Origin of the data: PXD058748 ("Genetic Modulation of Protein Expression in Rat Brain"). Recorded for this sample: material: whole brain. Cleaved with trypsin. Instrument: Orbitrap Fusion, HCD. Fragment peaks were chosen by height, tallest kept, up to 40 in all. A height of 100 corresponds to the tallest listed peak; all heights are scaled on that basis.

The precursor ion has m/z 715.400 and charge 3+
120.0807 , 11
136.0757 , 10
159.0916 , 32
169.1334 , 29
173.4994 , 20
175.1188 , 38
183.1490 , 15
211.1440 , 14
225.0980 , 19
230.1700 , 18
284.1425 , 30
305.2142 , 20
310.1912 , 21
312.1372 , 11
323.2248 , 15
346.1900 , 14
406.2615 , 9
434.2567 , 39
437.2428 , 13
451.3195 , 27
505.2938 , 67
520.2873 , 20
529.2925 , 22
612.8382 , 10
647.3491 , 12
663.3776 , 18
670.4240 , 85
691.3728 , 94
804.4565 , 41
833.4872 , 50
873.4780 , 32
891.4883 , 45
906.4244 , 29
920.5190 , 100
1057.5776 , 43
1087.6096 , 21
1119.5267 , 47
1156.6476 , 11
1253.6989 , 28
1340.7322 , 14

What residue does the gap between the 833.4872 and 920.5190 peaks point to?
The distance between the peaks is 87.0318, which fits the residue mass of serine (S), 87.0320.

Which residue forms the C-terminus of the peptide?
R (arginine).

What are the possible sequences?
(tmtpro)-EAWLSPVHSYPLLATR
How sure: 99%

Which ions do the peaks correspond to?
920.52 = y8 | 691.37 = b3 | 670.42 = y6 | 505.29 = b2 | 833.49 = y7 | 891.49 = b5 | 1057.58 = y9 | 804.46 = b4 | 434.26 = b1 | 175.12 = y1 | 873.48 = b5-H2O | 159.09 = W immonium | 1253.70 = y11 | 529.29 = y9 2+ | 1087.61 = b7 | 520.29 = y9-H2O 2+ | 305.21 = cleaved tag | 225.10 = internal-HS | 663.38 = a3 | 183.15 = internal-PL-CO | 211.14 = internal-PL | 1340.73 = y12 | 647.35 = b9-H2O 2+ | 1156.65 = y10 | 612.84 = b8 2+ | 136.08 = Y immonium | 406.26 = a1

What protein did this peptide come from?
Beta-1-syntrophin (Sntb1, A6HRH8), residues 365 to 380.

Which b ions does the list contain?
b1, b2, b3, b4, b5, b7 and b8.

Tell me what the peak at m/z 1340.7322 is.
The identity of the m/z 1340.7322 peak is y12: the last 12 residues (SPVHSYPLLATR), charge 1+.

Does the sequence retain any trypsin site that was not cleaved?
Count: 0.